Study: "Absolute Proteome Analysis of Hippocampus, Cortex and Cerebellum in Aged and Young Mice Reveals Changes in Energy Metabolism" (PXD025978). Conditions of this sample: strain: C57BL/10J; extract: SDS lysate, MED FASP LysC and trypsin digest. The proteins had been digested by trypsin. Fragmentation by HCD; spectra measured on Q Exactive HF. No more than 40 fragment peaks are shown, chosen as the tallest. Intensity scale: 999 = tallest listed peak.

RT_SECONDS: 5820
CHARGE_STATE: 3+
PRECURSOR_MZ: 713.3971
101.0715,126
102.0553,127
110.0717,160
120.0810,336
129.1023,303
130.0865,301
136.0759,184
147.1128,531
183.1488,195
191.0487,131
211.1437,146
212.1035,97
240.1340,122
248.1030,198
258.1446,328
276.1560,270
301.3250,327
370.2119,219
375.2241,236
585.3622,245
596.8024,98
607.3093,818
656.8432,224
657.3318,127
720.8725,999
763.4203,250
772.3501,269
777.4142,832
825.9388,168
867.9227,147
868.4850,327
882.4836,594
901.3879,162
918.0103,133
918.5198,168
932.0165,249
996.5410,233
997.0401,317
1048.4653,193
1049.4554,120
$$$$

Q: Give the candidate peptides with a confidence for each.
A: RSRFQFLYDVQLPIVEK, 99%

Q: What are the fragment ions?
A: 101.0715 [immonium Q]; 102.0553 [immonium E]; 120.0810 [immonium F]; 129.1023 [y1-H2O]; 130.0865 [y1-NH3]; 136.0759 [immonium Y]; 147.1128 [y1]; 183.1488 [internal-LP-CO]; 211.1437 [internal-LP]; 258.1446 [y2-H2O]; 276.1560 [y2]; 375.2241 [y3]; 585.3622 [y5]; 607.3093 [b9^2]; 656.8432 [b10^2]; 720.8725 [b11^2]; 777.4142 [b12^2]; 825.9388 [b13^2]; 882.4836 [b14^2]; 932.0165 [b15^2]; 996.5410 [b16^2]; 997.0401 [b16^2+i]

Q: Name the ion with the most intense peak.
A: The ion b11^2 accounts for m/z 720.8725: the first 11 residues (RSRFQFLYDVQ), charge 2+.

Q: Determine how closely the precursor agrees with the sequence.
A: Calculation gives m/z 713.3967, hence an error of +0.5 ppm.